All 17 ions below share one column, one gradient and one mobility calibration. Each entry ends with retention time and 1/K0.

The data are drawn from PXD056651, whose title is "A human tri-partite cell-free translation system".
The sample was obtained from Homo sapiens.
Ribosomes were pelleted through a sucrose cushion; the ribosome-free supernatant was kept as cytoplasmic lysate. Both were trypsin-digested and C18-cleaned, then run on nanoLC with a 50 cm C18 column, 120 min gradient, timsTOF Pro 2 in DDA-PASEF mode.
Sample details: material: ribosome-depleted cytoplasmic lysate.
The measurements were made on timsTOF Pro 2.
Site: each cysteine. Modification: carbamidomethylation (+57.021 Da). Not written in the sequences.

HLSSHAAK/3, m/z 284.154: 0.4 min, 1/K0 0.643
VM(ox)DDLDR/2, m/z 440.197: 15.5 min, 1/K0 0.805
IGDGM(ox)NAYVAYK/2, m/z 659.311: 38.7 min, 1/K0 0.941
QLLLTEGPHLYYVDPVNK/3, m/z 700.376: 82.5 min, 1/K0 0.898
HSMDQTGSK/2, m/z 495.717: 3.6 min, 1/K0 0.789
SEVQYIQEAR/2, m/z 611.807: 36.3 min, 1/K0 0.916
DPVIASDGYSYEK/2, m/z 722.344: 47.4 min, 1/K0 0.980
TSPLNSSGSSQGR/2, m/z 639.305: 13.9 min, 1/K0 0.893
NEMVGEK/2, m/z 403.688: 11.3 min, 1/K0 0.731
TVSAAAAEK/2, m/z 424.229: 10.6 min, 1/K0 0.751
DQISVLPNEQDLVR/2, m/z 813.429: 77.4 min, 1/K0 1.063
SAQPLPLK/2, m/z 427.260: 37.3 min, 1/K0 0.775
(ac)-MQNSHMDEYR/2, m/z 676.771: 33.5 min, 1/K0 0.965
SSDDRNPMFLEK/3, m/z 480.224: 40.7 min, 1/K0 0.712
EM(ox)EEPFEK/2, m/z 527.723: 24.9 min, 1/K0 0.862
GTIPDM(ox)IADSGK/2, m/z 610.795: 40.7 min, 1/K0 0.916
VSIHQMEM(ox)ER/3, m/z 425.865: 25.0 min, 1/K0 0.727